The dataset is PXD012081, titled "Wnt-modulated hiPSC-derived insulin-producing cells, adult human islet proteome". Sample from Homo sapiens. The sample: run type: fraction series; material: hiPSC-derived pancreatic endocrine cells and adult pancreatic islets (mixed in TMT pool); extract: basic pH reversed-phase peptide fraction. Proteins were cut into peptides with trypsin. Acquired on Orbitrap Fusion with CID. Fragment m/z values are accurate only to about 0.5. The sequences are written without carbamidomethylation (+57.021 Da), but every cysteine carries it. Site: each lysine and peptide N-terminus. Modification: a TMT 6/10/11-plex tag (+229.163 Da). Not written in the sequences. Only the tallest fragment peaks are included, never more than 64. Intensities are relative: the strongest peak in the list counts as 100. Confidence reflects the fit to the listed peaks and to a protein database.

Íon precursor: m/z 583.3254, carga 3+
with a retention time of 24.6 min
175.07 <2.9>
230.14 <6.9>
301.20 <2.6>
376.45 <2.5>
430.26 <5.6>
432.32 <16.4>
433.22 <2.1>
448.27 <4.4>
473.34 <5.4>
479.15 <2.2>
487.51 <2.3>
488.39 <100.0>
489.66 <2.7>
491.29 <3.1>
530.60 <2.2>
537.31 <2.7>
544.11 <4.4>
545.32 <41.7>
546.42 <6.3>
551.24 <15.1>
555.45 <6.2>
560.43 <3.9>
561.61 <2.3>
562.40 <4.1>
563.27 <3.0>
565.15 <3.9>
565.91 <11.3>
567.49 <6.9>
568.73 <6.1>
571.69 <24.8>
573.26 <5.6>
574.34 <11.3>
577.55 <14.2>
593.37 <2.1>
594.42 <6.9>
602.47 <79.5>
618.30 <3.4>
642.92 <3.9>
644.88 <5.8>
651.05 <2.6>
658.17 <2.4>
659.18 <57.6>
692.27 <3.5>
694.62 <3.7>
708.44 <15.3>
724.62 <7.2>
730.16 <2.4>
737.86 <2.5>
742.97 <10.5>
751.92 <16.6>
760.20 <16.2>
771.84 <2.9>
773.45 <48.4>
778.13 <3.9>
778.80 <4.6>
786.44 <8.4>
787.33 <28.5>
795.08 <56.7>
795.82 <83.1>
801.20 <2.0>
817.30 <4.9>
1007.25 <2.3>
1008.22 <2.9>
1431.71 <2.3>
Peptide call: AEDIDKGEVSAR
P(correct): 99%
Modified residues: only the fixed ones | Mass error: +1.5 ppm | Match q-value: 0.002 | Source protein: Elongation factor 2 (EEF2, P13639) | Protein positions: 614-625 | Cleavage: one end was not made by the enzyme
What each peak is:
| m/z | ion |
|---|---|
| 175.07 | y1+ |
| 430.26 | b2+ |
| 432.32 | y4+ |
| 433.22 | y4+ M+1 |
| 488.39 | y7++ |
| 545.32 | b3+ |
| 546.42 | b3+ M+1 |
| 565.91 | b6++ |
| 577.55 | precursor-H2O+++ |
| 594.42 | b7++ |
| 602.47 | y9++ |
| 618.30 | y6+ |
| 659.18 | b8++ |
| 708.44 | b9++ |
| 724.62 | y11++ |
| 742.97 | b10-H2O++ |
| 751.92 | b10++ |
| 773.45 | b5+ |
| 787.33 | b11++ |